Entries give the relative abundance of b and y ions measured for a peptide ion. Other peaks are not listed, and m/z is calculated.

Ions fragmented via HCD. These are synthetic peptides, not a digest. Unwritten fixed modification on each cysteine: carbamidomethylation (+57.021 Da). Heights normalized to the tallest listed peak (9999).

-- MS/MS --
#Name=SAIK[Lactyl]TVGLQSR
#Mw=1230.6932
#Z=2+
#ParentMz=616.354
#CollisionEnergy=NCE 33
1144.67		37 "y10"
1073.63		1059 "y9"
960.55		5795 "y8"
760.43		9999 "y7"
729.41		34 "b7"
659.38		3833 "y6"
573.32		184 "b5"
560.32		4401 "y5"
537.32		294 "y9++"
529.30		63 "b10++"
503.29		593 "y4"
480.78		594 "y8++"
472.28		545 "b4"
390.21		716 "y3"
272.16		658 "b3"
262.15		529 "y2"
175.12		607 "y1"
159.08		699 "b2"

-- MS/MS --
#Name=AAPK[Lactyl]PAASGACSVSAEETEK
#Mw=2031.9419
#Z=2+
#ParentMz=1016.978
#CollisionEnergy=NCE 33
979.46		4113 "y9"
793.36		9999 "y7"
440.25		4480 "b4"
240.13		4685 "b3"
147.11		2715 "y1"

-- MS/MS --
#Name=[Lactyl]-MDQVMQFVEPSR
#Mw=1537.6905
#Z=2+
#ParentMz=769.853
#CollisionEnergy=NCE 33
862.44		2208 "y7"
734.38		2341 "y6"
587.31		2107 "y5"
488.25		4455 "y4"
359.20		9999 "y3"
262.15		321 "y2"
175.12		1217 "y1"

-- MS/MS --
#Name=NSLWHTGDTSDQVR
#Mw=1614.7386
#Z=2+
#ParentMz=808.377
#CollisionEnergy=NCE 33
1301.59		3032 "y11"
1214.51		354 "b11"
1115.51		7099 "y10"
978.45		9999 "y9"
911.40		421 "b8"
877.40		5375 "y8"
820.38		785 "y7"
751.36		454 "y13++"
739.35		771 "b6"
707.84		316 "y12++"
705.35		3288 "y6"
651.30		740 "y11++"
638.30		1019 "b5"
604.30		323 "y5"
558.26		2981 "y10++"
501.25		1014 "b4"
402.25		2795 "y3"
315.17		4702 "b3"
274.19		526 "y2"
202.08		2688 "b2"
175.12		1686 "y1"

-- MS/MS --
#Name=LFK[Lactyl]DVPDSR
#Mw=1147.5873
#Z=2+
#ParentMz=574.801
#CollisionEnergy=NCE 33
1035.51		1416 "y8"
888.44		8295 "y7"
688.33		9335 "y6"
675.37		389 "b5"
576.30		754 "b4"
573.30		6152 "y5"
518.26		817 "y8++"
474.23		6225 "y4"
461.28		1224 "b3"
444.72		1014 "y7++"
377.18		326 "y3"
262.15		9999 "y2"
261.16		934 "b2"
175.12		1821 "y1"

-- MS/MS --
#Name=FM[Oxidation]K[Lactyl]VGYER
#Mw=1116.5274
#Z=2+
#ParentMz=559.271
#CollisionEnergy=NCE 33
970.47		778 "y7"
823.43		9999 "y6"
623.31		5727 "y5"
594.30		148 "b4"
524.25		6972 "y4"
495.23		1761 "b3"
485.74		796 "y7++"
467.22		614 "y3"
412.22		360 "y6++"
312.16		121 "y5++"
304.16		448 "y2"
295.11		1590 "b2"
175.12		1686 "y1"

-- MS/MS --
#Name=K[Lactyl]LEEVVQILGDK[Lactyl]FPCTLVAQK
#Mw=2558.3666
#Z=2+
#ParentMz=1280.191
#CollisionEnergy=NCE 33
1435.72		898 "y12"
1011.57		919 "b8"
945.01		9999 "y16++"
898.49		1592 "b7"
770.43		1390 "b6"
671.36		2737 "b5"
659.41		582 "y6"
572.29		4028 "b4"
558.36		1016 "y5"
445.28		1837 "y4"
443.25		3693 "b3"
346.21		3029 "y3"
314.21		3520 "b2"
275.17		703 "y2"
147.11		851 "y1"

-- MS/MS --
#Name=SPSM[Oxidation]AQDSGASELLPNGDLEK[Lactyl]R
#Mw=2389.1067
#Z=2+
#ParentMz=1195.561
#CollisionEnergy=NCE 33
1772.87		904 "y16"
1442.75		837 "y12"
1226.67		925 "y10"
1113.59		1744 "y9"
1000.51		9999 "y8"
789.41		828 "y6"
617.36		1669 "y4"
490.20		787 "b5"
375.24		983 "y2"
175.12		1127 "y1"

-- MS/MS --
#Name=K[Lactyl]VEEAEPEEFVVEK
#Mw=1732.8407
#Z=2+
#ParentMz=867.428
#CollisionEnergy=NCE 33
1458.70		1110 "b12"
1359.63		1631 "b11"
1260.56		3049 "b10"
1176.58		3908 "y10"
1113.49		5576 "b9"
1105.54		1398 "y9"
984.45		1673 "b8"
976.50		9999 "y8"
879.45		935 "y7"
758.36		4855 "b6"
750.40		1617 "y6"
621.36		1837 "y5"
557.25		1667 "b9++"
488.75		864 "y8++"
474.29		1296 "y4"
375.22		4416 "y3"
276.16		3933 "y2"
147.11		7172 "y1"

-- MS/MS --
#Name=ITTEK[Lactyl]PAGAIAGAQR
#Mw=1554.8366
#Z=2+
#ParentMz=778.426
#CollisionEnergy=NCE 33
1240.66		452 "y12"
1111.62		655 "y11"
911.51		9999 "y10"
814.45		614 "y9"
743.42		746 "y8"
627.34		479 "b13++"
615.36		378 "y6"
502.27		655 "y5"
431.24		398 "y4"
215.14		942 "b2"
175.12		4624 "y1"

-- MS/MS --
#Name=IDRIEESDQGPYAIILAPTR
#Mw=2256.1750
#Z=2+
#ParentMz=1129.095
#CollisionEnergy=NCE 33
1884.97		970 "b17"
1872.97		882 "y17"
1813.93		574 "b16"
1759.89		1124 "y16"
1700.85		710 "b15"
1630.84		1535 "y15"
1587.76		780 "b14"
1501.80		2278 "y14"
1474.68		835 "b13"
1414.77		1114 "y13"
1299.74		9740 "y12"
1171.68		2741 "y11"
1143.53		910 "b10"
1114.66		1194 "y10"
1086.51		922 "b9"
1072.55		355 "y19++"
1015.04		9789 "y18++"
958.45		9999 "b8"
854.55		605 "y8"
850.93		276 "b15++"
843.42		408 "b7"
794.39		716 "b14++"
783.51		705 "y7"
756.39		1557 "b6"
737.84		1918 "b13++"
702.33		635 "b12++"
670.42		1311 "y6"
627.35		1839 "b5"
557.34		1118 "y5"
498.30		275 "b4"
444.26		2176 "y4"
385.22		1328 "b3"
373.22		2654 "y3"
229.12		413 "b2"
175.12		2553 "y1"

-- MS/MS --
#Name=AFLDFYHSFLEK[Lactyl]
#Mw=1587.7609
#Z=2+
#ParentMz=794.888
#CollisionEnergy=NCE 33
1370.66		2223 "y10"
1370.64		2223 "b11"
1257.58		4289 "y9"
995.48		3545 "y7"
832.42		6708 "y6"
695.36		3950 "y5"
629.29		1974 "y9++"
608.33		1866 "y4"
447.22		2259 "b4"
332.20		1881 "b3"
219.11		9999 "b2"
110.07		6342 "immonium H"

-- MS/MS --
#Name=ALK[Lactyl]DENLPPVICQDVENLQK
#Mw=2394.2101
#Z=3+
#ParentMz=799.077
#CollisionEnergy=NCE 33
1149.61		565 "b10"
973.49		2427 "y8"
953.49		608 "b8"
856.44		9999 "b7"
845.44		2629 "y7"
743.36		3730 "b6"
730.41		1606 "y6"
631.34		2120 "y5"
629.31		669 "b5"
502.30		2593 "y4"
500.27		910 "b4"
477.25		1036 "b8++"
388.26		1357 "y3"
385.24		2364 "b3"
372.18		601 "b6++"
315.16		608 "b5++"
275.17		1180 "y2"
185.13		476 "b2"
147.11		4179 "y1"

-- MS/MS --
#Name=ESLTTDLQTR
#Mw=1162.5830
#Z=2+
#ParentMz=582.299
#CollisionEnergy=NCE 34
1034.55		538 "y9"
947.52		2397 "y8"
834.43		9999 "y7"
733.38		9208 "y6"
632.34		5922 "y5"
517.31		4885 "y4"
431.21		237 "b4"
417.72		136 "y7++"
404.23		1467 "y3"
367.20		376 "y6++"
330.17		282 "b3"
276.17		1019 "y2"
217.08		1736 "b2"
175.12		1941 "y1"